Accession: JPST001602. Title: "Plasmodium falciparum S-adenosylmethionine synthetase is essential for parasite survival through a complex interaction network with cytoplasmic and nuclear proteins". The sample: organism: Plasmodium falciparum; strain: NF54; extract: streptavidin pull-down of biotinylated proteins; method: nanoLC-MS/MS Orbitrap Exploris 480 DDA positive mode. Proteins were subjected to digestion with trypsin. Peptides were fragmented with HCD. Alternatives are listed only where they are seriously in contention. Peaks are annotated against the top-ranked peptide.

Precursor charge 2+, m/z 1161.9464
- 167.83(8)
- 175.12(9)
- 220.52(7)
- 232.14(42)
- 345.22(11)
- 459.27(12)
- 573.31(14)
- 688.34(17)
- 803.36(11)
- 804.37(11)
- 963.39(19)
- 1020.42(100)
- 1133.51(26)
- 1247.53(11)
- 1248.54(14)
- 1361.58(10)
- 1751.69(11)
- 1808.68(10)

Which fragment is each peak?
175.12: y1 +R, 232.14: y2 +G, 345.22: y3 +I, 459.27: y4 +N, 573.31: y5 +N, 688.34: y6 +D, 803.36: y7 +D, 963.39: y8 +C[+57.0215], 1020.42: y9 +G, 1133.51: y10 +I, 1247.53: y11 +N, 1361.58: y12 +N, 1751.69: y15 +C[+57.0215]DD, 1808.68: y16 +G

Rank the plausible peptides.
GDNNNGC[+57.0215]DDNNIGC[+57.0215]DDNNIGR
Assignment confidence: near certain, 99%

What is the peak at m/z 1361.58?
m/z 1361.58 represents y12, namely the last 12 residues (NNIGCDDNNIGR), charge 1+.

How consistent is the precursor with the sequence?
Expected m/z 1161.9384; deviation +6.9 ppm.

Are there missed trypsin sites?
No missed cleavages.

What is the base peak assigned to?
The peak at m/z 1020.42 comes from y9, that is, the last 9 residues (GCDDNNIGR), charge 1+.